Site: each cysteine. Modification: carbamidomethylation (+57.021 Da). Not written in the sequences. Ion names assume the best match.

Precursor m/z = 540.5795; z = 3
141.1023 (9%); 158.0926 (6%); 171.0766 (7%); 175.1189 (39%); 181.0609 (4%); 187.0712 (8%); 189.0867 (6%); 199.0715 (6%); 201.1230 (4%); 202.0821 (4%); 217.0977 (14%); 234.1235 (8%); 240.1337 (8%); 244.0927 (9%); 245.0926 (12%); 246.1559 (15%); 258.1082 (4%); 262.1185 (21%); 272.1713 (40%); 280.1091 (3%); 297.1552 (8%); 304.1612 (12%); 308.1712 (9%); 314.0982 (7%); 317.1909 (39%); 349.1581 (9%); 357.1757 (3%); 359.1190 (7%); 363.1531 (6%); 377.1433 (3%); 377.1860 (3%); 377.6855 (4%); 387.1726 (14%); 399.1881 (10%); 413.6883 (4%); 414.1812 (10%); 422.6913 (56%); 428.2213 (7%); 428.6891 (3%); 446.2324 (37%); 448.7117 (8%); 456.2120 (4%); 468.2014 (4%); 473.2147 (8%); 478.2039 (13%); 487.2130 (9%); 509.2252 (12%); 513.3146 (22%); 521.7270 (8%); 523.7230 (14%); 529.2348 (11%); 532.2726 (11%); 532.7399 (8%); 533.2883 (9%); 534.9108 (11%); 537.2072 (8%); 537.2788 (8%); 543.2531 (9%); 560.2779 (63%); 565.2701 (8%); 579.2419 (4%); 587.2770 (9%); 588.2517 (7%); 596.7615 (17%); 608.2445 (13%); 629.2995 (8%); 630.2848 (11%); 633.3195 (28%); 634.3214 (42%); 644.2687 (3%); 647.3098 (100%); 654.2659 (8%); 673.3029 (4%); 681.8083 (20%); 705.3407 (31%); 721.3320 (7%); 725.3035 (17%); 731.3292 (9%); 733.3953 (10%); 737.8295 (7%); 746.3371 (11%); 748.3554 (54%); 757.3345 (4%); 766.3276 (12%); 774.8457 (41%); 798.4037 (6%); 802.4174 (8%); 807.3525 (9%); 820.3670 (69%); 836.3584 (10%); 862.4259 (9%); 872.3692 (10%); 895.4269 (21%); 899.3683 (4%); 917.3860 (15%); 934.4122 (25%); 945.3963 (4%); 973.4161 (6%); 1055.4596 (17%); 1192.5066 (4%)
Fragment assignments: 158.0926 is y1-NH3, 171.0766 is b2, 175.1189 is y1, 246.1559 is y2, 317.1909 is y3, 363.1531 is b6++, 428.2213 is y4-H2O, 446.2324 is y4, 478.2039 is b8-H2O++, 487.2130 is b8++, 521.7270 is b9-H2O++, 534.9108 is precursor-NH3+++, 537.2788 is a5, 543.2531 is y5-NH3, 560.2779 is y5, 565.2701 is b5, 579.2419 is b10-NH3++, 588.2517 is y10-NH3++, 596.7615 is y10++, 629.2995 is y6-H2O, 630.2848 is y6-NH3, 647.3098 is y6, 725.3035 is b6, 731.3292 is y7-NH3, 748.3554 is y7, 872.3692 is b7, 895.4269 is y8, 973.4161 is b8, 1055.4596 is y9, 1192.5066 is y10
Likeliest peptide: (+42.01)-AGEKHCFTSNEAAR - likely, 80%; AGEK(+42.01)HCFTSNEAAR - unlikely, 20%
These differ only in where the modification sits.
Source protein: tRNA (guanine(6)-N(2))-methyltransferase THUMP3 (THUMPD3, Q9BV44)

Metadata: Sample source (organism): Homo sapiens. Conditions of this sample: run type: fraction series; strain: Jurkat; material: cell lysate; extract: ubiquitinated peptides (COFRADIC enrichment); method: Q Exactive. The proteins had been digested by trypsin. The spectra were recorded with HCD fragmentation.